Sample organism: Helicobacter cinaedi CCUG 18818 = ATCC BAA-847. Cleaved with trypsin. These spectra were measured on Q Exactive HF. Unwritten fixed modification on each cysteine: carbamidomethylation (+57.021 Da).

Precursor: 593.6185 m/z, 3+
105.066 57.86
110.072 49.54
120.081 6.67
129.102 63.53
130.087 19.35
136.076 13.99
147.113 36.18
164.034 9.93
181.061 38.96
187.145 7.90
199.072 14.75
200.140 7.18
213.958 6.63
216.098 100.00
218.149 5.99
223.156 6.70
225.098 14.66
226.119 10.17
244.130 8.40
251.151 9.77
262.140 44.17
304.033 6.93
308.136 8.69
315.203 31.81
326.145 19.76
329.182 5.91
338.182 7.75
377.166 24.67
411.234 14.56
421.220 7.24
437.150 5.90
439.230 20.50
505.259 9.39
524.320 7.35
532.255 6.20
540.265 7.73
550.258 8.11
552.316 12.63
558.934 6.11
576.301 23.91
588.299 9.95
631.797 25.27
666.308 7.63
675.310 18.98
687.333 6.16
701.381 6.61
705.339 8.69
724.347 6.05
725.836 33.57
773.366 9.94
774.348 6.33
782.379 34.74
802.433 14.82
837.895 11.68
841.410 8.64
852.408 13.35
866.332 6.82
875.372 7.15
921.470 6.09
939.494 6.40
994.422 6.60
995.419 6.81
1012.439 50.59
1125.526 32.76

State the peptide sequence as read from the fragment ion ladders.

The precursor ion (m/z 593.6185, charge 3+) has a neutral mass of 1777.834 Da.

y ladder as read from the C-terminus, with water plus a proton (19.018) as the base:
y1 147.113: +128.095 = K
y2 262.140: +115.027 = D
y3 377.166: +115.026 = D
y4 505.259: +128.093 = K
y5 576.301: +71.042 = A
y6 705.339: +129.038 = E
y7 852.408: +147.069 = F
y8 1012.439: +160.031 = C(+57.02)
y9 1125.526: +113.087 = L/I
Delta (MH+ - last y): 653.31 = unidentified residues

b ions in order from the N-terminus, measured from a proton (1.007):
b2 216.098: +215.091 = possibly N + T, or Q + S
b3 329.182: +113.084 = L/I

Between the cleavages of b 329.182 and y 1125.526, by the precursor mass: 325.14 = unidentified residues

Partial sequence: (215.091 Da)L(325.14 Da)LCFEAKDDK. Any L could be I.

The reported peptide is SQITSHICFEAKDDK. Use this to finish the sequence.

- SQ: calculated 215.091, observed 215.091
- TSH: calculated 325.139, observed 325.14
The whole peptide comes to 1777.830 Da, against 1777.834 measured.

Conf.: near certain
Ion assignments:
147.113 y1
262.140 y2
377.166 y3
505.259 y4
576.301 y5
705.339 y6
852.408 y7
1012.439 y8
1125.526 y9
631.797 y10++
675.310 y11++
725.836 y12++
782.379 y13++
216.098 b2
329.182 b3
129.102 y1-H2O
130.087 y1-NH3
244.130 y2-H2O
687.333 y6-H2O
994.422 y8-H2O
995.419 y8-NH3
666.308 y11-H2O++
773.366 y13-H2O++
837.895 y14-NH3++
199.072 b2-NH3
200.140 int. AK
223.156 int. HI-CO
225.098 int. SH
251.151 int. HI
308.136 int. TSH-H2O
326.145 int. TSH
338.182 int. SHI
437.150 int. CFE
439.230 int. ITSH
110.072 imm H
120.081 imm F